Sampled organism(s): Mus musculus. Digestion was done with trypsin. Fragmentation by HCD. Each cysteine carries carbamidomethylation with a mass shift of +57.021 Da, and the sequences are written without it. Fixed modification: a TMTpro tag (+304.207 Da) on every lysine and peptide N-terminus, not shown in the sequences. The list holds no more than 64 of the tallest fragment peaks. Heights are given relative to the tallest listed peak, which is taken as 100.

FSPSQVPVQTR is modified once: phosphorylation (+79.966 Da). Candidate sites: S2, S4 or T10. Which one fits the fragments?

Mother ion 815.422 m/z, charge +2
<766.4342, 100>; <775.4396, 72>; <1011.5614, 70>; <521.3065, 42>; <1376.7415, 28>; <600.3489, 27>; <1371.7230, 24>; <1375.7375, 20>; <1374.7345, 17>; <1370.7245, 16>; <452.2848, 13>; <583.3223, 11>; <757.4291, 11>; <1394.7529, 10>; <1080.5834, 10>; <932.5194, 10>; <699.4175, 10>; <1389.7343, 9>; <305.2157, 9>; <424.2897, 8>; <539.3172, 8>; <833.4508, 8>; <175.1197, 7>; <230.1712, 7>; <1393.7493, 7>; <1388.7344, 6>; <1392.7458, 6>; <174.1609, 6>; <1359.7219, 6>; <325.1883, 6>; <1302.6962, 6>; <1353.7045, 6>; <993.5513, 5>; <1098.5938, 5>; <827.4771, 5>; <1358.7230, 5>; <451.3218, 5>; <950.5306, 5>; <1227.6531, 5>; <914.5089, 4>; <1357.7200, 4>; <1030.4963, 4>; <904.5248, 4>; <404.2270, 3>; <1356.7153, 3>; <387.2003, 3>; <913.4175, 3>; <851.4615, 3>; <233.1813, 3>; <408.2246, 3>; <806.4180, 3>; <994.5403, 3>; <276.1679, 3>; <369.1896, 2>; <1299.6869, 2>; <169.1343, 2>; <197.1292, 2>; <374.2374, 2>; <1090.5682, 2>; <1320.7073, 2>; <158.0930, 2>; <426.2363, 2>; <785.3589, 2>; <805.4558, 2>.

Putting the modification on S2 matches y8 at 914.5089 and y9 at 1011.5614; putting it on S4 does not. Take y5 at 600.3489, y6 at 699.4175 and y9 at 1011.5614: this evidence fits S2 and not T10. The modified residue is S2: FS[Phospho]PSQVPVQTR.

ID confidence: 0.99
Assignments:
158.0930: y1-NH3
169.1343: int(VP-CO)
175.1197: y1
197.1292: int(VP)
276.1679: y2
305.2157: cleaved tag
325.1883: int(QVP)
387.2003: y3-NH3
404.2270: y3
424.2897: a1
426.2363: int(PVQT)
452.2848: b1
521.3065: b2-H3PO4
583.3223: y5-NH3
600.3489: y5
699.4175: y6
766.4342: parent-H3PO4^2
785.3589: b4-H2O
806.4180: parent-H2O^2
827.4771: y7
833.4508: b5-H3PO4
913.4175: b5-H2O
914.5089: y8
932.5194: b6-H3PO4
993.5513: y9-H2O
994.5403: y9-NH3
1011.5614: y9
1030.4963: b6
1080.5834: y10-H3PO4